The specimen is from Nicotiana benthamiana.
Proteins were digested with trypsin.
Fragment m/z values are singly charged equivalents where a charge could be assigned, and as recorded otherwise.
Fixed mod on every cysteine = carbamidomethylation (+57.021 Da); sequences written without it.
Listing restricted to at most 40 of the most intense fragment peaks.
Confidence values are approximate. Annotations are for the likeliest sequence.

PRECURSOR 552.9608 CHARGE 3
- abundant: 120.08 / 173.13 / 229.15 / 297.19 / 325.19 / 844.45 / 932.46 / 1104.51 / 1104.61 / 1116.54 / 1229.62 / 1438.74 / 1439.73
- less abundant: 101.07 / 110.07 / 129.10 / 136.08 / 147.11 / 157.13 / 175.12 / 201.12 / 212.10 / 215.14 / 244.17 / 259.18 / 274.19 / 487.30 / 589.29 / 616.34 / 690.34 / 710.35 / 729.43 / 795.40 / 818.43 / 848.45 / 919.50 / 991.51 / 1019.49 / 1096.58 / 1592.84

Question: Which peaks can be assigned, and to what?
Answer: y(1) +R at 175.12, y(2) +V at 274.19, y(7) at 795.40, y(8) +H at 932.46, y(9) +S at 1019.49, y(10) +P at 1116.54, y(11) +L at 1229.62, b(2) +SL at 201.12, b(9) at 919.50, y(13)-H2O at 1438.74, y(13)-NH3 at 1439.73, a(2) at 173.13, Imm-Q at 101.07, Imm-H at 110.07, Imm-F at 120.08

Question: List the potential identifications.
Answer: SLQVLPSHGSTFEVR - near certain

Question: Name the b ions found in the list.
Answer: b2 and b9.

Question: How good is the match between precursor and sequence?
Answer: The mass error is -1.5 ppm, as the calculated m/z is 552.9616.

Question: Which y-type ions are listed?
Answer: y1, y2, y7, y8, y9, y10 and y11.

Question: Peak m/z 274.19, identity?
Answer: The peak at m/z 274.19 is the ion y(2), which here means the last 2 residues (VR), charge 1+.